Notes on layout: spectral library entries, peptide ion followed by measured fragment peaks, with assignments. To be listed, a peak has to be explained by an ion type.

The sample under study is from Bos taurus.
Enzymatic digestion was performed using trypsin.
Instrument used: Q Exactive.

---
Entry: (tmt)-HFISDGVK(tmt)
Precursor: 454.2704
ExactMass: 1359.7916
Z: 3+
MZ: [110.0716, 120.0810, 175.0722, 183.1135, 184.1182, 201.1248, 203.0668, 230.1702, 257.6520, 260.0888, 339.2345, 367.2291, 376.2756, 475.3432, 486.3034, 514.2973, 532.3655, 716.4161]
y: [77.9, 100.0, 2.0, 1.9, 7.1, 2.1, 4.0, 76.5, 5.8, 4.3, 10.7, 78.7, 72.2, 7.2, 8.2, 38.5, 25.1, 3.2]
assignment: ["H immonium", "F immonium", "int. SD-CO", "int. IS-H2O", "b1++", "int. IS", "int. SD", "tag ion", "b2++", "int. SDG", "a1", "b1", "y1", "y2", "a2", "b2", "y3", "y5-H2O"]
Match confidence: near certain, 99%